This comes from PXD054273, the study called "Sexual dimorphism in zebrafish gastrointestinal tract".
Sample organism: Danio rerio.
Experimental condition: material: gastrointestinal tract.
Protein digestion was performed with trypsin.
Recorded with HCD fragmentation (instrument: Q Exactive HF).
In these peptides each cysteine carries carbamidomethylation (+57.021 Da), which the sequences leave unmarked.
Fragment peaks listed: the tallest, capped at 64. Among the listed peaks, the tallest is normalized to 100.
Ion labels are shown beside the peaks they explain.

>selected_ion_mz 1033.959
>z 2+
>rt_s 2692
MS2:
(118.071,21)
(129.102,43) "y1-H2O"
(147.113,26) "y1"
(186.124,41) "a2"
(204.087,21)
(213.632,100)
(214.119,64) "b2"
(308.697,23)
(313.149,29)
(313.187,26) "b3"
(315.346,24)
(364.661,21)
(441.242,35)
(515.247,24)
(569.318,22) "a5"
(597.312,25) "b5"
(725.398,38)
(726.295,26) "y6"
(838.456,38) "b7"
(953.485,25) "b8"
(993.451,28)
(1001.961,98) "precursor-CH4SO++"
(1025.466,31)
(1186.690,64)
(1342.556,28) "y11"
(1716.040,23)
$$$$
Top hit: NVVFHQLDICDQGSCM(ox)K
Confidence: 99%
Modified residues: oxidation on M16 | Chemical formula: C85H135N25O29S3 | Monoisotopic mass: 2065.9020 Da | Backbone bonds with an ion: 8 of 16 | Protein: carbonyl reductase (NADPH) (cbr1l, A0A8N7UZW2)